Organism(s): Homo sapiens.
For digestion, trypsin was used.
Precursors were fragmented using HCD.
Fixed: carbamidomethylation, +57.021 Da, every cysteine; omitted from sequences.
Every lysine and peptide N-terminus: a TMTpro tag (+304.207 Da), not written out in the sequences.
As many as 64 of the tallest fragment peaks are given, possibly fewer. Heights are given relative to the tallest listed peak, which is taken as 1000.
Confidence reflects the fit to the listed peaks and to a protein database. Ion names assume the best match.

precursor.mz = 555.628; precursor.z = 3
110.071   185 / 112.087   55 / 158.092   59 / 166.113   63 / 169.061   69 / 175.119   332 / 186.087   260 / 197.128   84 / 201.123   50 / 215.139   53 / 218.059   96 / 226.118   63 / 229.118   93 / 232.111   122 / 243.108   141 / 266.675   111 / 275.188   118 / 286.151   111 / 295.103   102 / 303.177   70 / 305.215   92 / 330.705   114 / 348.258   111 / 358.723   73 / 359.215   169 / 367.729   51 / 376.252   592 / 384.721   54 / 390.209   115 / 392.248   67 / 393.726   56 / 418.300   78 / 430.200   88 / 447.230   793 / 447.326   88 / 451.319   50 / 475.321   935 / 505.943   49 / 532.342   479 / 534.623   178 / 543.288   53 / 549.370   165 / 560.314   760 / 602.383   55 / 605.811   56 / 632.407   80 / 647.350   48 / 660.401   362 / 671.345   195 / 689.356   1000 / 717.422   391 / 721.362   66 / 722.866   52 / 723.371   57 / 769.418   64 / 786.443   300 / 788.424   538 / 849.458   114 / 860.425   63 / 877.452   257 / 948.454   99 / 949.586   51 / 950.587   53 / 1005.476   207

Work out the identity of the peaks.
y1 +R = 175.119, y2 +Q = 303.177, y3 +S = 390.209, y4 +G = 447.230, y5 +I = 560.314, y6 +E = 689.356, y7 +V = 788.424, y8 +C = 948.454, y9 +G = 1005.476, b1 +A = 376.252, b2 +V = 475.321, b3 +G = 532.342, b4 +Q = 660.401, b5 +G = 717.422, b6 +C = 877.452, y1-NH3 = 158.092, y2-NH3 = 286.151, y4-NH3 = 430.200, y5-NH3 = 543.288, y6-H2O = 671.345, b6-NH3 = 860.425, a1 = 348.258, a2 = 447.326, a4 = 632.407, a6 = 849.458, int. GQ = 186.087, int. VE-CO = 201.123, int. GC = 218.059, int. VE = 229.118, int. GQG = 243.108, Imm-R-NH3 = 112.087, tag ion = 305.215

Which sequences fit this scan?
AVGQGCVEIGSQR (0.99)

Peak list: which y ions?
y1, y2, y3, y4, y5, y6, y7, y8 and y9.

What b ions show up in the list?
b1, b2, b3, b4, b5 and b6.

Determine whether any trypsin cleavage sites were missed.
Missed sites: 0.